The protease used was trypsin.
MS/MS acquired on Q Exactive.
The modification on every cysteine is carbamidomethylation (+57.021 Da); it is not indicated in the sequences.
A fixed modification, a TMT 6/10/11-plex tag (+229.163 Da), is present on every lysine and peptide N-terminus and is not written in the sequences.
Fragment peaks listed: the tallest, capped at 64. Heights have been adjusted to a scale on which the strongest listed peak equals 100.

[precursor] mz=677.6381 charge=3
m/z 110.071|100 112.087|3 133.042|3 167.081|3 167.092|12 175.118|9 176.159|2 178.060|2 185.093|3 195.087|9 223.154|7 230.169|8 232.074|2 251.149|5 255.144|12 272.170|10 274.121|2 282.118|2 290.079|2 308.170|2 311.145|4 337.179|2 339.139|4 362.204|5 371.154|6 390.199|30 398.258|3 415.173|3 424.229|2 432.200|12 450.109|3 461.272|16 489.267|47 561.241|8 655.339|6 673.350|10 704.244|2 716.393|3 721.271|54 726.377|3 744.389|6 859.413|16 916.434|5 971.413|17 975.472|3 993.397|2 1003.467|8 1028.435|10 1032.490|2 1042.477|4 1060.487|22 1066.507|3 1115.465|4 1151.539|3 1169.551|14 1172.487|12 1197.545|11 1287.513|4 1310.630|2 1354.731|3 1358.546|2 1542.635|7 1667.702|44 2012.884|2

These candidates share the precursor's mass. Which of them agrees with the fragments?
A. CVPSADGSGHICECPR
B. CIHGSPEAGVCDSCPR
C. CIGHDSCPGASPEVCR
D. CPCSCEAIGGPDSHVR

Pick A, CVPSADGSGHICECPR.

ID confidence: 0.99
Marked peaks: 110.071 immonium H, 112.087 immonium R-NH3, 133.042 immonium C(cam), 167.081 PS-H2O internal, 167.092 GH-CO internal, 175.118 y1, 185.093 PS internal, 195.087 GH internal, 223.154 HI-CO internal, 230.169 intact tag, 251.149 HI internal, 255.144 y2-NH3, 272.170 y2, 274.121 IC internal, 282.118 SGH internal, 290.079 CE internal, 308.170 GHI internal, 339.139 GSGH internal, 362.204 a1, 371.154 PSAD internal, 390.199 b1, 415.173 y3-NH3, 432.200 y3, 450.109 CEC internal, 461.272 a2, 489.267 b2, 561.241 y4, 655.339 b4-H2O, 673.350 b4, 704.244 y5-NH3, 716.393 a5, 721.271 y5, 726.377 b5-H2O, 744.389 b5, 859.413 b6, 916.434 b7, 971.413 y7, 975.472 a8, 1003.467 b8, 1028.435 y8, 1032.490 a9, 1042.477 b9-H2O, 1060.487 b9, 1115.465 y9, 1169.551 a10, 1172.487 y10, 1197.545 b10, 1287.513 y11, 1310.630 b11, 1358.546 y12, 1542.635 y14